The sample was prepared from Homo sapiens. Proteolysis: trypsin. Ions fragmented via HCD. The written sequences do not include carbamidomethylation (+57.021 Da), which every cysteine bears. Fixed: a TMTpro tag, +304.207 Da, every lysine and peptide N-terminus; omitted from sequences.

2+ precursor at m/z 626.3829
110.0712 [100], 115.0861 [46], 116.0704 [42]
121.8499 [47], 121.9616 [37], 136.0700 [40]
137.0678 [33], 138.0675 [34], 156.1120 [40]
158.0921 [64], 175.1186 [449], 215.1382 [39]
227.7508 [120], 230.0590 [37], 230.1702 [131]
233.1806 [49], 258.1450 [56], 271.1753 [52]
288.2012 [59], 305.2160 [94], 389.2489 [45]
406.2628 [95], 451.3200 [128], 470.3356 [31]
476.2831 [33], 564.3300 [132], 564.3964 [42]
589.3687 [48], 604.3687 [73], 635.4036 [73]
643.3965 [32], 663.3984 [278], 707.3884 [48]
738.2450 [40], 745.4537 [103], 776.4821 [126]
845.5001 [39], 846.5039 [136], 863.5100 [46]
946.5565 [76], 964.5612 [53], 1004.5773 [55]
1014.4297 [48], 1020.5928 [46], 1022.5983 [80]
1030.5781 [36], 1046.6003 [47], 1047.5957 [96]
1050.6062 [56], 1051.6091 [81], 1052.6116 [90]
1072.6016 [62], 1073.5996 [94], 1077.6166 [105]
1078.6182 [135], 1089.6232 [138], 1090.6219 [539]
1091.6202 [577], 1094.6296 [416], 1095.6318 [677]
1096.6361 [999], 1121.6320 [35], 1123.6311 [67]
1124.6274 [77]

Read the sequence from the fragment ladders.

The neutral mass is 1250.751 Da for the 2+ precursor at m/z 626.3829.

Beginning at water plus a proton (19.018), read the y ions from the C-terminus:
y1 175.1186: +156.1008 = R
y2 288.2012: +113.0826 = L/I
y3 389.2489: +101.0477 = T
y4 476.2831: +87.0342 = S
y5 589.3687: +113.0856 = L/I
y(n) 745.4537: +156.0850 = a mass that would fit R, or G + V
y(n) 846.5039: +101.0502 = T
Spacing between the final y ion and MH+: 405.25 = T with the terminal +304.21

b series, N-terminal end first, starting from the mass of a proton (1.007):
b1 406.2628: +405.2555 = T with the terminal +304.21
b3 564.3300: +158.0672 = a mass that would fit A + S, or G + T
b4 663.3984: +99.0684 = V
b5 776.4821: +113.0837 = L/I
b6 863.5100: +87.0279 = S
b7 964.5612: +101.0512 = T
Last b -> MH+ - H2O (whole peptide): 269.19 = a mass that would fit L/I + R

Joining the ladders at b 564.3300 and y 745.4537: 57.02 = G

The peptide assignment is TTGVLSTLR, for which the calculated mass is 1250.752 Da. The masses do not tell L from I, so that choice is not read from the ladders.

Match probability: 99%
Fragment matches: 158.09 y1-17, 175.12 y1, 258.15 int. TGV, 271.18 y2-17, 288.20 y2, 305.22 cleaved tag, 389.25 y3, 406.26 b1, 476.28 y4, 564.33 b3, 589.37 y5, 635.40 a4, 663.40 b4, 745.45 y7, 776.48 b5, 845.50 b6-18, 846.50 y8, 863.51 b6, 946.56 b7-18, 964.56 b7